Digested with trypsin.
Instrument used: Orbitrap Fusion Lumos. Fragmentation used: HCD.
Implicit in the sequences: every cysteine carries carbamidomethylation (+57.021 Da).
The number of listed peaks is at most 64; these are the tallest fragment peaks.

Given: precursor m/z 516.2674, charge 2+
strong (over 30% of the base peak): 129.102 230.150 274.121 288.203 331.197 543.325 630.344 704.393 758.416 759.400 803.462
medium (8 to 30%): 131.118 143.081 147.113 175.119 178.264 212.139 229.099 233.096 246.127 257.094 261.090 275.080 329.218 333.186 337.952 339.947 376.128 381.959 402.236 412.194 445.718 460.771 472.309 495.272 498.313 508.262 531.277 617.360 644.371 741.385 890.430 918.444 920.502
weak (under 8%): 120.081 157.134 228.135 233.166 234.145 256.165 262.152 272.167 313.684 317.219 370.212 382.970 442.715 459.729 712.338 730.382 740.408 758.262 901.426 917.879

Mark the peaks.
175.12  y1 +R
262.15  y2 +S
333.19  y3 +A
543.33  y5 +PL
272.17  y5 2+
644.37  y6 +T
758.42  y7 +N
918.44  y8 +C
459.73  y8 2+
274.12  b2 +LC
313.68  y6-H2O 2+
740.41  y7-H2O
741.39  y7-NH3
901.43  y8-NH3
246.13  a2
376.13  internal CNT

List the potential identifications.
{"LCNTPLASR": "99%"}
Looks chimeric with: AAMEVEAPSK, 2+, precursor 516.75. Ions: b2 143.08, y1 147.11, y2 234.15, y3 331.20, y4 402.24, y5 531.28, y6 630.34, y8 890.43